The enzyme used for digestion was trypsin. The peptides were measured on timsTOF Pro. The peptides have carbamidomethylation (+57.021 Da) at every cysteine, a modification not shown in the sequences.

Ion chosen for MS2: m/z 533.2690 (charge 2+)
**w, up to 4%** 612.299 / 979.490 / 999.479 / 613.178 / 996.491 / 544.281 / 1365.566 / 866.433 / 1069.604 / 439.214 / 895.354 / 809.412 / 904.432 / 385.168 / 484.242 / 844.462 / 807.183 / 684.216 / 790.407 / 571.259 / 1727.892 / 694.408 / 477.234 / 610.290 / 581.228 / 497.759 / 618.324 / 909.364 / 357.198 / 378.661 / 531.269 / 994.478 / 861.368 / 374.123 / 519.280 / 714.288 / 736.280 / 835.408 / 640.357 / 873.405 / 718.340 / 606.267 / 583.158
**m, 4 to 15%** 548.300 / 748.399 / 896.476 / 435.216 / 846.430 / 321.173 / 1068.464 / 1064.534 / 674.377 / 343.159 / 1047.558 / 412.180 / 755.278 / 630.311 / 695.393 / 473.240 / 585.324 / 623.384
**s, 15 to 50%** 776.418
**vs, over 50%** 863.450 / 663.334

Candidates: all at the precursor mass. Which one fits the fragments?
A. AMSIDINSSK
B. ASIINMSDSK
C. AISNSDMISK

Option A: AMSIDINSSK. Matched b and y fragment ions: 7 for A, 1 for B and 2 for C.

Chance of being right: 0.99
Assigned peaks: 321.173: y3, 343.159: int(DIN), 435.216: y4, 531.269: y5-NH3, 548.300: y5, 663.334: y6, 776.418: y7, 846.430: y8-NH3, 863.450: y8, 994.478: y9